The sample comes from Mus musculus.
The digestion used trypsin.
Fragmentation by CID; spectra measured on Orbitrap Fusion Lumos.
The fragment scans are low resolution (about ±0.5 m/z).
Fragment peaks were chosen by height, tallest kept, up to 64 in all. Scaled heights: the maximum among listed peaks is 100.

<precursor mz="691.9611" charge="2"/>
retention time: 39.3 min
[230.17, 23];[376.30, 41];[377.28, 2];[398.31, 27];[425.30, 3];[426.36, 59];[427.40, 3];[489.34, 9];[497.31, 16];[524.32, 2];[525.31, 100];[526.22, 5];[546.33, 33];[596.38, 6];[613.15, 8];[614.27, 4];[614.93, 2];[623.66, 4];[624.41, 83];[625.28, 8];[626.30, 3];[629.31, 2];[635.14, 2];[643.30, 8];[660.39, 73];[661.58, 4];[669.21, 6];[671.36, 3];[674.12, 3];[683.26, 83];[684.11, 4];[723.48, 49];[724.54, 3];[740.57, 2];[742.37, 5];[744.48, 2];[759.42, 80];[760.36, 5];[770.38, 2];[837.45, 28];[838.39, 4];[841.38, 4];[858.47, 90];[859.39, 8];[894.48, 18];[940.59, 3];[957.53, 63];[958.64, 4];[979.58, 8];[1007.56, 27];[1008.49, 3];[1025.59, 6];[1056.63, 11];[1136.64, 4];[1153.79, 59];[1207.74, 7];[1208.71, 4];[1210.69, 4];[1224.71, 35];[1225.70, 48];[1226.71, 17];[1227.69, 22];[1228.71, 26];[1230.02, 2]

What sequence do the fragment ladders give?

In neutral form, the 2+ precursor at m/z 691.9611 has a mass of 1381.908 Da.

Starting from water plus a proton (19.018), the y series reads from the C-terminus:
y1 376.30: +357.28 = K(+229.16)
y2 489.34: +113.04 = L/I
y3 546.33: +56.99 = G
y4 660.39: +114.06 = N
y5 759.42: +99.03 = V
y6 858.47: +99.05 = V
y7 957.53: +99.06 = V
y8 1056.63: +99.10 = V
Step from the last y ion to MH+: 326.28 = P with the terminal +229.16

Start at 1.007 (a proton) and follow the b series from the N-terminus:
b2 426.36: +425.35 = a gap consistent with P + V, after taking off the terminal +229.16
b3 525.31: +98.95 = V
b4 624.41: +99.10 = V
b5 723.48: +99.07 = V
b6 837.45: +113.97 = N
b7 894.48: +57.03 = G
b8 1007.56: +113.08 = L/I
Step from the final b ion to the whole peptide (MH+ - H2O): 357.34 = K(+229.16)

Match: (tmt)-PVVVVNGLK(tmt), calculated mass 1381.906 Da. The ladders do not distinguish L from I.

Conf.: 99%
Fragment ions:
376.30 y1+
377.28 y1+ isotope
398.31 a2+
426.36 b2+
427.40 b2+ isotope
489.34 y2+
497.31 a3+
525.31 b3+
526.22 b3+ isotope
546.33 y3+
596.38 a4+
624.41 b4+
625.28 b4+ isotope
643.30 y4-NH3+
660.39 y4+
661.58 y4+ isotope
683.26 precursor-H2O++
723.48 b5+
724.54 b5+ isotope
742.37 y5-NH3+
759.42 y5+
760.36 y5+ isotope
837.45 b6+
838.39 b6+ isotope
858.47 y6+
859.39 y6+ isotope
894.48 b7+
940.59 y7-NH3+
957.53 y7+
958.64 y7+ isotope
979.58 a8+
1007.56 b8+
1008.49 b8+ isotope
1056.63 y8+